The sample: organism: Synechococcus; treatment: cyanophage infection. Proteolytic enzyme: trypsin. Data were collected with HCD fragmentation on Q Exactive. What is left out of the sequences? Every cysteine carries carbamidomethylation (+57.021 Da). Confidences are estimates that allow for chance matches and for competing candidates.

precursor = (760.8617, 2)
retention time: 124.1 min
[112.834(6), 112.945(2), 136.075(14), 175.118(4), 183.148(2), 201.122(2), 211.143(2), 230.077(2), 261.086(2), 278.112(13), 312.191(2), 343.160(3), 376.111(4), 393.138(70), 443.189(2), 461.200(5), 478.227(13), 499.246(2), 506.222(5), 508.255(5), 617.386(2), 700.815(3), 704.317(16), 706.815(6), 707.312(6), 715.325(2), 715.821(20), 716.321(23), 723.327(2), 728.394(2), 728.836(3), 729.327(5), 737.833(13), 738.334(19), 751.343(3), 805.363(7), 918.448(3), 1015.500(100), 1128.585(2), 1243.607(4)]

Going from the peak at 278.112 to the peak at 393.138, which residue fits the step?
Delta = 115.026; match: aspartate (D) (residue mass 115.027).

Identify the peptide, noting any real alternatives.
{"YNDIPLTPSESER": "very strong"}

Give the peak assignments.
175.118 is y1 +R, 704.317 is y6, 805.363 is y7 +T, 918.448 is y8 +L, 1015.500 is y9 +P, 508.255 is y9++, 1128.585 is y10 +I, 1243.607 is y11 +D, 278.112 is b2 +YN, 393.138 is b3 +D, 506.222 is b4 +I, 499.246 is y9-H2O++, 261.086 is b2-NH3, 376.111 is b3-NH3, 478.227 is a4, 183.148 is internal IP-CO, 211.143 is internal IP, 230.077 is internal ND, 312.191 is internal PLT, 343.160 is internal NDI, 136.075 is Imm-Y